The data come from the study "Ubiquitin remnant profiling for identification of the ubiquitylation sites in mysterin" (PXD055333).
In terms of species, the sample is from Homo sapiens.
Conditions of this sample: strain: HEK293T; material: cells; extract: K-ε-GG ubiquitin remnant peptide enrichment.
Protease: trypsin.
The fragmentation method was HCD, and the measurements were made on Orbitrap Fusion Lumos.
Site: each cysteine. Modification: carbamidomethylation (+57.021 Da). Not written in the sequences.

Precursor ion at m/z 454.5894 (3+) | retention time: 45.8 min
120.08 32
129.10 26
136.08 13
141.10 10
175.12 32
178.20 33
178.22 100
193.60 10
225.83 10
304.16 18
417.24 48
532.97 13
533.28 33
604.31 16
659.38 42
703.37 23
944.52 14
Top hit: KFAADAVK(gg)LER
Probability correct: 99%
Modifications: a diglycine remnant of ubiquitin on K8
Chemical formula: C60H100N18O18
Calculated monoisotopic mass: 1360.7463 Da
Share of listed intensity explained: 55%
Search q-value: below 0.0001
Protein match: Transaldolase (TALDO1, P37837)
Protein positions: 314-324
Identified fragments:
y3	417.24
y4	659.38
b5	533.28
y1	175.12
immonium F	120.08
b7	703.37
y2	304.16
b6	604.31
y7	944.52